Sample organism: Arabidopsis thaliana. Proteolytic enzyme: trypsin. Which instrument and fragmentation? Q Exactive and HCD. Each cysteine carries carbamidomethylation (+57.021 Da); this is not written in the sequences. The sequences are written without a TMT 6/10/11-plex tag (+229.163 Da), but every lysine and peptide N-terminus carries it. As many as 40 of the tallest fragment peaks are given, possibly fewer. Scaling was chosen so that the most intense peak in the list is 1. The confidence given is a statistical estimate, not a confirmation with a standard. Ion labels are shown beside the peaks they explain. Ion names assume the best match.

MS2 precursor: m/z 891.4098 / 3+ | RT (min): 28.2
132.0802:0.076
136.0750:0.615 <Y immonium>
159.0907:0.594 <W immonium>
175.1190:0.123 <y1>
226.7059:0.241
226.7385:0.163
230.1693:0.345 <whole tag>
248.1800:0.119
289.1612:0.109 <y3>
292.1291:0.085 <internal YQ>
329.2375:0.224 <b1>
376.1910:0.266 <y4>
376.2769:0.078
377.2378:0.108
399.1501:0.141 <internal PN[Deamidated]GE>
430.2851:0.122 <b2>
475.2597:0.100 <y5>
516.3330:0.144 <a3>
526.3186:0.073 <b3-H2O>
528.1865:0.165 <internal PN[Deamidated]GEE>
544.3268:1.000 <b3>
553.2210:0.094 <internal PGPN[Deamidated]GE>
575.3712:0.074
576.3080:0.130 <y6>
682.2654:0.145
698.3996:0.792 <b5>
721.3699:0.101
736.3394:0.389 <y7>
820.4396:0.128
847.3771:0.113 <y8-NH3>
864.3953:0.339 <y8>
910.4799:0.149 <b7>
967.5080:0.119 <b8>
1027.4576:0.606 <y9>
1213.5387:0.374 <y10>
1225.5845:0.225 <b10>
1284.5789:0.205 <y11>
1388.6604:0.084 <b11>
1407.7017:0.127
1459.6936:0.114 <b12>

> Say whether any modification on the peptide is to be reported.
Yes, the peptide carries deamidation on N7.

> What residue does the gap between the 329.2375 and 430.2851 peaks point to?
The spacing comes out at 101.0476. That corresponds to threonine (T), residue mass 101.0477.

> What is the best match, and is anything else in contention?
VTNPGPN[Deamidated]GEEYAWYQCTVSGGR, near certain

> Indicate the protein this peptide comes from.
Imidazole glycerol phosphate synthase hisHF, chloroplastic (HISN4, Q9SZ30), residues 466 to 487 (not unique: other genes encoding it, 2).

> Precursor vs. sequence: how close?
The theoretical m/z is 891.4131, which gives an error of -3.7 ppm.